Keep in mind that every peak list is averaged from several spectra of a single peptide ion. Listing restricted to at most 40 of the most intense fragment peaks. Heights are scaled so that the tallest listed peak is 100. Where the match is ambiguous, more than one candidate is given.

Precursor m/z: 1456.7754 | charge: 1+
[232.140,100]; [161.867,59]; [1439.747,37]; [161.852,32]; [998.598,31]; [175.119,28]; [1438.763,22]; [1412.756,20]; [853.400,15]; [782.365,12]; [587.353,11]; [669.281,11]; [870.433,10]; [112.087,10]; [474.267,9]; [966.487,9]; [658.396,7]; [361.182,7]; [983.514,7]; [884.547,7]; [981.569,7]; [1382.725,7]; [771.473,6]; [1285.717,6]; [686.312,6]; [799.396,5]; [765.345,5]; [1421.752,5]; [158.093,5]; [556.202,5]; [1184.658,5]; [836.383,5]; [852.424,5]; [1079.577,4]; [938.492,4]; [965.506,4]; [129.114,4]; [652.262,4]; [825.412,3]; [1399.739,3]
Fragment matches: 112.087 Imm-R-NH3, 129.114 Imm-R, 175.119 y1, 232.140 y2, 361.182 y3, 474.267 y4, 587.353 y5, 658.396 y6, 669.281 b7-NH3, 686.312 b7, 771.473 y7, 782.365 b8-NH3, 799.396 b8, 852.424 b9-H2O, 853.400 b9-NH3, 870.433 b9, 884.547 y8, 965.506 b10-H2O, 966.487 b10-NH3, 981.569 y9-NH3, 983.514 b10, 998.598 y9, 1079.577 b11-NH3, 1184.658 y11, 1285.717 y12, 1382.725 y13-NH3, 1399.739 y13, 1438.763 parent-H2O, 1439.747 parent-NH3
Ranking: {"GNTGENLLALLEGR": 0.99}
Mods: none
Formula: C61H105N19O22
Share of listed intensity explained: 73%
Protein: Small ribosomal subunit protein uS4 (rpsD, P0A7V8)
Protein positions: 84-97
Order not shown by the fragments: G4-E5

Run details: Organism: Escherichia coli. Ions fragmented via HCD.